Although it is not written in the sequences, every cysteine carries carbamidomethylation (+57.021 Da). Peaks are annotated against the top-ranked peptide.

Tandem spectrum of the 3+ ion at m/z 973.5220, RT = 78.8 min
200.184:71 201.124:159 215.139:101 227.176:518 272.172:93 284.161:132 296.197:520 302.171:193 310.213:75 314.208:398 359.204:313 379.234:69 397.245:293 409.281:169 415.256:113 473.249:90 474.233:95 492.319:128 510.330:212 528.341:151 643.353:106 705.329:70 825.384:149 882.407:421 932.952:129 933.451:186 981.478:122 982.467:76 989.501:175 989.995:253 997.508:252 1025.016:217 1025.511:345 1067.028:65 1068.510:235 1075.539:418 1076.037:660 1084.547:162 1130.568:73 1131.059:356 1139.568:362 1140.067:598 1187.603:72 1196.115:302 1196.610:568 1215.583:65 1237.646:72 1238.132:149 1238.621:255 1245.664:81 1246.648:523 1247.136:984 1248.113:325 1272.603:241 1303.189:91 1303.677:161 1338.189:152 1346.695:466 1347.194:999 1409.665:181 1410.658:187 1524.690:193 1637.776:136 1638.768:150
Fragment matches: 201.124 [internal IS], 215.139 [internal IT], 227.176 [b2], 272.172 [y2], 284.161 [internal SIT-H2O], 296.197 [b3-H2O], 302.171 [internal SIT], 314.208 [b3], 359.204 [y3], 409.281 [b4-H2O], 415.256 [internal ISIT], 473.249 [y4], 510.330 [b5-H2O], 528.341 [b5], 643.353 [y6], 705.329 [y13^2], 932.952 [y17^2], 933.451 [y17^2 isotope], 989.501 [y18^2], 989.995 [y18^2 isotope], 997.508 [y9], 1025.016 [y19^2], 1025.511 [y19^2 isotope], 1067.028 [y20-NH3^2], 1075.539 [y20^2], 1076.037 [y20^2 isotope], 1084.547 [y10], 1130.568 [y21-H2O^2], 1131.059 [y21-NH3^2], 1139.568 [y21^2], 1140.067 [y21^2 isotope], 1187.603 [y22-NH3^2], 1196.115 [y22^2], 1196.610 [y22^2 isotope], 1215.583 [y11], 1238.132 [y23-NH3^2], 1238.621 [y23-NH3^2 isotope], 1246.648 [y23^2], 1247.136 [y23^2 isotope], 1272.603 [y12], 1303.189 [y24^2], 1303.677 [y24^2 isotope], 1338.189 [y25-NH3^2], 1346.695 [y25^2], 1347.194 [y25^2 isotope], 1409.665 [y13], 1410.658 [y13 isotope], 1524.690 [y14], 1637.776 [y15], 1638.768 [y15 isotope]
Ranking:
* IISITLQTALNIIDHGMSPQEAVNSPR, 99%
Elemental formula: C126H212N36O41S
Monoisotopic mass: 2917.5331 Da
Precursor error: +3.8 ppm
Intensity explained: 86%
Bonds covered: 20 of 26
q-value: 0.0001
Protein: Glutathione hydrolase proenzyme (ggt, A0A6L9JMZ4)
Measured neutral mass: 2917.544 Da
Stretches of unproven order: N11-I12, P19-E21, A22-V23, P26-R27

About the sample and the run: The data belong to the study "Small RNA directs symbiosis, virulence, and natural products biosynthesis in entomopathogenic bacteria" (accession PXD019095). This sample is of Photorhabdus laumondii origin. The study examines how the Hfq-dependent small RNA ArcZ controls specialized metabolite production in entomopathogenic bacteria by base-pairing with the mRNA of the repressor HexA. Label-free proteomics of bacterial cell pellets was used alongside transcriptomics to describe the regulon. Proteolytic enzyme: trypsin. The instrument used was Q Exactive.